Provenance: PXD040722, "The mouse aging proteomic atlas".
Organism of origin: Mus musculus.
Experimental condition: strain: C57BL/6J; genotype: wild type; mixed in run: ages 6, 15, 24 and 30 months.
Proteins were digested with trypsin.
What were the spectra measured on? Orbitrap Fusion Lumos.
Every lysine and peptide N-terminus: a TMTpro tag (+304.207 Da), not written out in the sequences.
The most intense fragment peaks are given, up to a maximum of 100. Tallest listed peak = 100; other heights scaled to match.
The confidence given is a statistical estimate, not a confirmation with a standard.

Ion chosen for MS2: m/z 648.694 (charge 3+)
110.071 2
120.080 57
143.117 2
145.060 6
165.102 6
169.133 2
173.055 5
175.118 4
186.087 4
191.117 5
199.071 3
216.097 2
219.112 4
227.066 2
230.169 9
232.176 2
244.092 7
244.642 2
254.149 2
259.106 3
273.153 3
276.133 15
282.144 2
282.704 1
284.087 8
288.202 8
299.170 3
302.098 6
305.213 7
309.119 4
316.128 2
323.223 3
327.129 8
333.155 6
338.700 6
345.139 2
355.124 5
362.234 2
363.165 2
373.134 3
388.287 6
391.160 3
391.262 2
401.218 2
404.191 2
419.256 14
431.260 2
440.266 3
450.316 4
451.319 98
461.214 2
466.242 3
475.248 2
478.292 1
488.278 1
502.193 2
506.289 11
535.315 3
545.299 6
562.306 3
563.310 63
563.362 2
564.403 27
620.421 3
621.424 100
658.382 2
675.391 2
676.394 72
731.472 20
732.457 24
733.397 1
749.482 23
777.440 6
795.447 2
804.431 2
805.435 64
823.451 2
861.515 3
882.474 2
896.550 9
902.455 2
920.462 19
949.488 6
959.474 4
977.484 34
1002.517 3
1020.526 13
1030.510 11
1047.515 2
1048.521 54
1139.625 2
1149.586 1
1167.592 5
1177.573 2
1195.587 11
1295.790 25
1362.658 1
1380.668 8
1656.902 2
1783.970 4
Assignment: NSGIEN(deam)GAFQGLK
Probability: 99%
Competing matches: nothing close
Elemental formula: C73[13C]14H140N18[15N]4O27; Intensity explained: 84%; Observed mass: 1943.060 Da
Assigned peaks: 621.424 (y3) | 451.319 (y1) | 676.394 (b4) | 805.435 (b5) | 563.310 (b3) | 120.080 (Imm-F) | 1048.521 (b8) | 977.484 (b7) | 564.403 (y2) | 732.457 (y4-NH3) | 749.482 (y4) | 731.472 (y4-H2O) | 920.462 (b6) | 276.133 (internal FQ) | 419.256 (b1) | 1020.526 (a8) | 1195.587 (b9) | 1030.510 (b8-H2O) | 506.289 (b2) | 896.550 (y5) | 284.087 (internal EN(deam)G-H2O) | 1380.668 (b11) | 305.213 (cleaved tag) | 244.092 (internal N(deam)GA) | 302.098 (internal EN(deam)G) | 333.155 (internal FQG) | 545.299 (b3-H2O) | 949.488 (a7) | 777.440 (a5) | 145.060 (internal SG) | 191.117 (internal AF-CO) | 1167.592 (a9) | 173.055 (internal N(deam)G) | 959.474 (b7-H2O) | 186.087 (internal QG) | 219.112 (internal AF) | 440.266 (y5-NH3++) | 535.315 (a3) | 299.170 (internal QGL) | 373.134 (internal EN(deam)GA) | 391.160 (internal N(deam)GAF) | 391.262 (a1) | 1177.573 (b9-H2O) | 902.455 (b6-H2O) | 404.191 (internal GAFQ) | 658.382 (b4-H2O) | 282.704 (y2++) | 488.278 (b2-H2O) | 478.292 (a2) | 1362.658 (b11-H2O)